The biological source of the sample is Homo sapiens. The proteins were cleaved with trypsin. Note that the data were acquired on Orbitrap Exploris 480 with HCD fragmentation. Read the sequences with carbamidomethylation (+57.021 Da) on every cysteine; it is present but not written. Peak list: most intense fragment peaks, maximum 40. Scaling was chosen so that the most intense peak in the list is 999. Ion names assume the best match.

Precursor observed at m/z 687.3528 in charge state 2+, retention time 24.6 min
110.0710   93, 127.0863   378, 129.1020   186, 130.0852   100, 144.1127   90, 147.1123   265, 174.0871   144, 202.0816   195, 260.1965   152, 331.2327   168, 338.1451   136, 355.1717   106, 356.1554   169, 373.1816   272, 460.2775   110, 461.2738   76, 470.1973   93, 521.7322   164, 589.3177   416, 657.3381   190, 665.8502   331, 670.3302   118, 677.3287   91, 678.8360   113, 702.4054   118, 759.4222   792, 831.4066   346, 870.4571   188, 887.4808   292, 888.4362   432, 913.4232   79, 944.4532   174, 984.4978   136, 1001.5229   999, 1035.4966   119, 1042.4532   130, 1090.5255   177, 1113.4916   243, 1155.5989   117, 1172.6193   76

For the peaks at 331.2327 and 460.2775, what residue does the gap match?
The distance between the peaks is 129.0448, which fits the residue mass of glutamate (E), 129.0426.

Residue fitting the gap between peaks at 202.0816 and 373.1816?
The step is 171.1000; lysine (K) with carbamylation has residue mass 171.1008 and matches it.

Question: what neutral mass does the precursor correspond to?
That works out to 1372.691 Da: (m/z − 1.00728) × 2.

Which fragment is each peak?
  129.1020 y1-H2O
  130.0852 y1-NH3
  147.1123 y1
  174.0871 a2
  202.0816 b2
  260.1965 y2
  331.2327 y3
  355.1717 b3-H2O
  356.1554 b3-NH3
  373.1816 b3
  460.2775 y4
  470.1973 b4-NH3
  589.3177 y5
  678.8360 parent-NH3++
  702.4054 y6
  759.4222 y7
  870.4571 y8-NH3
  887.4808 y8
  984.4978 y9-NH3
  1001.5229 y9
  1155.5989 y10-NH3
  1172.6193 y10

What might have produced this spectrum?
NSK[Carbamyl]NQGIEEALK - high, 90%

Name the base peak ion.
The peak at m/z 1001.5229 is the ion y9, which here means the last 9 residues (NQGIEEALK), charge 1+.

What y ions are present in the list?
y1, y2, y3, y4, y5, y6, y7, y8, y9 and y10.

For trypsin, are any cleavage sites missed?
Count: 0.